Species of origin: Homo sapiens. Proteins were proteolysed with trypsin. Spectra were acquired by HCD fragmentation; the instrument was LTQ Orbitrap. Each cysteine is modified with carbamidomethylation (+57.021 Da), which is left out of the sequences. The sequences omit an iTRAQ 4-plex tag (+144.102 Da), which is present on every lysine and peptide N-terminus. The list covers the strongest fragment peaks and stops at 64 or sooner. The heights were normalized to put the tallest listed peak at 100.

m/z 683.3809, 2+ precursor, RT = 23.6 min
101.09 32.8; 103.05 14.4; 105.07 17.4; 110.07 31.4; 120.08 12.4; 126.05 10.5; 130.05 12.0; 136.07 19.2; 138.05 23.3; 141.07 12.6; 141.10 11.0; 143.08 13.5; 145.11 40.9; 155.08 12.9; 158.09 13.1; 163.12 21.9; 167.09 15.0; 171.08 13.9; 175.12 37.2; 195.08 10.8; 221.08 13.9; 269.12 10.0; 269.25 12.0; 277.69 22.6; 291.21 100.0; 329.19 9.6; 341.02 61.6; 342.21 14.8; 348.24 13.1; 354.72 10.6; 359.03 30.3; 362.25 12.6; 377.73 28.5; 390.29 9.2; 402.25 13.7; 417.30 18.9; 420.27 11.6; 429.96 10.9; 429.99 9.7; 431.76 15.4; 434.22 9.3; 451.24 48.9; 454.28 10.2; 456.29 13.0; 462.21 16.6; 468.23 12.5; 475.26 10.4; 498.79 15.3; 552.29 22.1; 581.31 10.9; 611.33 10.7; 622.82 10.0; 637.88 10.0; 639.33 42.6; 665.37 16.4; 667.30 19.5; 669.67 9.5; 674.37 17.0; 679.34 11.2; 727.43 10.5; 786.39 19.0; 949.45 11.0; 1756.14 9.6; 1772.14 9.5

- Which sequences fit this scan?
  KYFSTCK
How sure: 99%

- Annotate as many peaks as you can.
  imm F (120.08), imm Y (136.07), tag ion (145.11), y1+ (291.21), b1+ (417.30), y2-NH3+ (434.22), y2+ (451.24), y3+ (552.29), y4+ (639.33), precursor-H2O++ (674.37), b3+ (727.43), y5+ (786.39), y6+ (949.45)

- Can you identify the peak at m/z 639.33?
  The identity of the m/z 639.33 peak is y4+: the last 4 residues (STCK), charge 1+.

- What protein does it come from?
  Periostin (POSTN, Q15063), residues 55 to 61.

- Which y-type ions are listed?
  y1, y2, y3, y4, y5 and y6.

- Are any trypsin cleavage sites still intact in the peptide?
  The count is 1, after K1.